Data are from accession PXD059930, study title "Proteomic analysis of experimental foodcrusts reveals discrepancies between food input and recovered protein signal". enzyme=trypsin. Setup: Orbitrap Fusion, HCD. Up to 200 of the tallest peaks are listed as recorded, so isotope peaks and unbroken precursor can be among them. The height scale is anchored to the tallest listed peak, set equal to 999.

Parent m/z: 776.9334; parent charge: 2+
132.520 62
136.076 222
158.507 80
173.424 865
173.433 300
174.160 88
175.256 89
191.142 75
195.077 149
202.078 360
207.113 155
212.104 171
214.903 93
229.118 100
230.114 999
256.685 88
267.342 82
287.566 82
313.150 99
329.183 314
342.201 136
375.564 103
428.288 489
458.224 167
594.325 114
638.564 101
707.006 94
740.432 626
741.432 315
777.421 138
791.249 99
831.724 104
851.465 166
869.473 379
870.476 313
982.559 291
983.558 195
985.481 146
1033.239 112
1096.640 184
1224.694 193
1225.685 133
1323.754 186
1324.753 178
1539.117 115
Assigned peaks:
mz,ion
428.29,y4
740.43,y7 +PTN
869.47,y8 +E
982.56,y9 +I
1224.69,y11 +EL
1323.75,y12 +V
230.11,b2 +TQ
329.18,b3 +V
458.22,b4 +E
851.47,y8-H2O
212.10,b2-H2O
229.12,internal-VE
313.15,internal-PTN
342.20,internal-VEL
594.33,internal-PTNPAL
741.43,y7 M+1
870.48,y8 M+1
983.56,y9 M+1
1324.75,y12 M+1
First choice: TQVELIEPTNPALK
How sure: confident
Elemental formula: C69H117N17O23; Calculated monoisotopic mass: 1551.8508 Da; Precursor error: +0.9 ppm; Backbone bonds with an ion: 7 of 13; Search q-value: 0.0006; Precursor neutral mass: 1551.852 Da